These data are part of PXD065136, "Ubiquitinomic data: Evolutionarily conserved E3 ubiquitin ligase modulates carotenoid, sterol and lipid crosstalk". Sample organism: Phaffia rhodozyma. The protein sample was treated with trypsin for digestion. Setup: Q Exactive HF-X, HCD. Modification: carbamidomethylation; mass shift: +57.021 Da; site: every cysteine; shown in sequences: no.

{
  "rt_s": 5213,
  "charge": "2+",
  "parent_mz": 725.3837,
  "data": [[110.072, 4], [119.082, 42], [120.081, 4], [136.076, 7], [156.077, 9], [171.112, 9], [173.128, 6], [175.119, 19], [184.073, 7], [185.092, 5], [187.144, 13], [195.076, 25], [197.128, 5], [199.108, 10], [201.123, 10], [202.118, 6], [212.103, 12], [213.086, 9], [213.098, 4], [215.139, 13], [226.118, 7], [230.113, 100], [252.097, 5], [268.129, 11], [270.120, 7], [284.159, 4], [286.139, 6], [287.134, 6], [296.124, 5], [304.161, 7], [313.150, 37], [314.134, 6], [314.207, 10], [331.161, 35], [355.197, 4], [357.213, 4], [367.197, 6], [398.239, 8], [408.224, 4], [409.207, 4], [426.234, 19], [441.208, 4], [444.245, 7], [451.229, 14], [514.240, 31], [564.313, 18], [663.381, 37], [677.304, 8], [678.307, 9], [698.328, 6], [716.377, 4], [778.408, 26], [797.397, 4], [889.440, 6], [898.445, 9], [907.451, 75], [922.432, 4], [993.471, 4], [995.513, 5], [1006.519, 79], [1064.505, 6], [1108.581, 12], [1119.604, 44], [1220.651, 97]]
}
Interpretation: TQTLVEDVLFER - 0.99
Modifications: none; Elemental formula: C64H104N16O22; Calculated mass: 1448.7511 Da; Share of listed intensity explained: 69%; Backbone bonds with an ion: 10 of 11; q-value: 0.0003; Taxon: Phaffia rhodozyma; Order not shown by the fragments: T1-Q2
Fragment annotation: [(120.081, "F immonium"), (175.119, "y1"), (187.144, "internal TL-CO"), (197.128, "internal TL-H2O"), (202.118, "a2"), (212.103, "b2-H2O"), (213.086, "b2-NH3"), (215.139, "internal TL"), (230.113, "b2"), (287.134, "y2-NH3"), (304.161, "y2"), (313.150, "b3-H2O"), (314.134, "b3-NH3"), (314.207, "internal TLV"), (331.161, "b3"), (426.234, "b4-H2O"), (444.245, "b4"), (451.229, "y3"), (564.313, "y4"), (663.381, "y5"), (716.377, "prec-H2O++"), (778.408, "y6"), (889.440, "y7-H2O"), (907.451, "y7"), (1006.519, "y8"), (1119.604, "y9"), (1220.651, "y10")]